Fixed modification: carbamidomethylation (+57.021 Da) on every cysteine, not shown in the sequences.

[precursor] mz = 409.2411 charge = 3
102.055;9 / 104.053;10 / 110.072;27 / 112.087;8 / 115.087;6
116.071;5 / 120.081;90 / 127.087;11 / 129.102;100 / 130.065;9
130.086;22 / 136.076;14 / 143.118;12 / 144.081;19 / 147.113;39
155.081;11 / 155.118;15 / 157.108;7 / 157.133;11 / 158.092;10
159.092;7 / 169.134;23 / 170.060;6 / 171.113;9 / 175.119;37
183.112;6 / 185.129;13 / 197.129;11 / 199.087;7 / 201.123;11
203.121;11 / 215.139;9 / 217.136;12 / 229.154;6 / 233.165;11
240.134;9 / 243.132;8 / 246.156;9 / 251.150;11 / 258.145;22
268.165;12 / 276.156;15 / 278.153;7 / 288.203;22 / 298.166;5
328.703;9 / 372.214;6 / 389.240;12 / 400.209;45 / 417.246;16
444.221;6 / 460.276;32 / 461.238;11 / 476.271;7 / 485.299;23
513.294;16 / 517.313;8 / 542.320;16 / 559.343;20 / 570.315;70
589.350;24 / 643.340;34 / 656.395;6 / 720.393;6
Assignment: RWGLGPVALEK [99%]
PTMs: none; Formula: C57H92N16O14; Calculated mass: 1224.6979 Da; Intensity explained: 45%; Cleavages seen: 8 of 10; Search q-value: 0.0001; Source protein: H/ACA ribonucleoprotein complex subunit CBF5 (NCU01290, Q1K6T3); Location: 352-362; Precursor neutral mass: 1224.701 Da
Labelled peaks:
102.055;9 (immonium E) / 104.053;10 (?) / 110.072;27 (?) / 112.087;8 (immonium R-NH3) / 115.087;6 (?)
116.071;5 (?) / 120.081;90 (?) / 127.087;11 (?) / 129.102;100 (y(1)-H2O) / 130.065;9 (?)
130.086;22 (y(1)-NH3) / 136.076;14 (?) / 143.118;12 (?) / 144.081;19 (?) / 147.113;39 (y(1))
155.081;11 (?) / 155.118;15 (?) / 157.108;7 (?) / 157.133;11 (?) / 158.092;10 (?)
159.092;7 (immonium W) / 169.134;23 (?) / 170.060;6 (?) / 171.113;9 (?) / 175.119;37 (?)
183.112;6 (?) / 185.129;13 (?) / 197.129;11 (?) / 199.087;7 (?) / 201.123;11 (?)
203.121;11 (?) / 215.139;9 (?) / 217.136;12 (?) / 229.154;6 (?) / 233.165;11 (?)
240.134;9 (?) / 243.132;8 (?) / 246.156;9 (?) / 251.150;11 (?) / 258.145;22 (y(2)-H2O)
268.165;12 (LGP internal) / 276.156;15 (y(2)) / 278.153;7 (?) / 288.203;22 (?) / 298.166;5 (?)
328.703;9 (y(6)++) / 372.214;6 (a(3)) / 389.240;12 (y(3)) / 400.209;45 (b(3)) / 417.246;16 (?)
444.221;6 (?) / 460.276;32 (y(4)) / 461.238;11 (?) / 476.271;7 (?) / 485.299;23 (a(4))
513.294;16 (b(4)) / 517.313;8 (?) / 542.320;16 (y(5)-NH3) / 559.343;20 (y(5)) / 570.315;70 (b(5))
589.350;24 (?) / 643.340;34 (?) / 656.395;6 (y(6)) / 720.393;6 (?)

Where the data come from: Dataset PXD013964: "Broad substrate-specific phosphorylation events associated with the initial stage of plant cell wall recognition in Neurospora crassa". The sample derives from Neurospora crassa. Conditions of this sample: strain: FGSC 2489; genotype: wild type; medium: Vogel's salts, pre-grown on 2% sucrose; treatment: glucomannodextrins; dose: 2 mM; time: 2 minute. The digesting enzyme was trypsin. The instrument used was Q Exactive.